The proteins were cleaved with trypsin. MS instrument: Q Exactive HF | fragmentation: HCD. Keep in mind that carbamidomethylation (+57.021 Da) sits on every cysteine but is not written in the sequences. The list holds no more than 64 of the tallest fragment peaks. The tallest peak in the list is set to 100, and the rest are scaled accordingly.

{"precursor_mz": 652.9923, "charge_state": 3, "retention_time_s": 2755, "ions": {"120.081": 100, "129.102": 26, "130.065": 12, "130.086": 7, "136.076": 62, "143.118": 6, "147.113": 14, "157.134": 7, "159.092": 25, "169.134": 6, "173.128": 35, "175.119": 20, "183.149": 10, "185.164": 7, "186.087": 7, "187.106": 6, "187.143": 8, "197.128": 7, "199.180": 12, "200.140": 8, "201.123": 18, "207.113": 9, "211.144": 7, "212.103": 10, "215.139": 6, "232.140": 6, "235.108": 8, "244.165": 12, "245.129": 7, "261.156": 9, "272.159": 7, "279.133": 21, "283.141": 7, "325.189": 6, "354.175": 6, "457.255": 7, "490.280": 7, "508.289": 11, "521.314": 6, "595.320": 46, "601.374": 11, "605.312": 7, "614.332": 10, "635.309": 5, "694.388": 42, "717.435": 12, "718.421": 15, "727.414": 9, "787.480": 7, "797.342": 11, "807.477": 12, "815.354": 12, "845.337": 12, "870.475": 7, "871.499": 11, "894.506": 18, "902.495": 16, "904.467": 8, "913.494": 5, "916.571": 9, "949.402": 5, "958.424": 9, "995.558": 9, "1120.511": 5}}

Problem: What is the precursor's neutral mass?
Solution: Applying (m/z − 1.00728) × 3 yields 1955.955 Da.

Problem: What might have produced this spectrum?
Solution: NPAATGTDSFTSLVSYLGR
Match confidence: 99%

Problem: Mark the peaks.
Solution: 120.081 is Imm-F, 136.076 is Imm-Y, 173.128 is int(SL-CO), 175.119 is y1, 187.106 is int(VS), 201.123 is int(SL), 207.113 is int(SF-CO), 212.103 is b2, 232.140 is y2, 235.108 is int(SF), 283.141 is b3, 354.175 is b4, 490.280 is y4-H2O, 508.289 is y4, 595.320 is y5, 694.388 is y6, 797.342 is b9-H2O, 807.477 is y7, 815.354 is b9, 894.506 is y8, 995.558 is y9

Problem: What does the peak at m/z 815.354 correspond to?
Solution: The ion b9 gives the peak at m/z 815.354; it corresponds to the first 9 residues (NPAATGTDS), charge 1+.

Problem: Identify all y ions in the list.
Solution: y1, y2, y4, y5, y6, y7, y8 and y9.

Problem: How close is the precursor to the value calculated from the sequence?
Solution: We calculate m/z 652.9936, so the error is -1.9 ppm.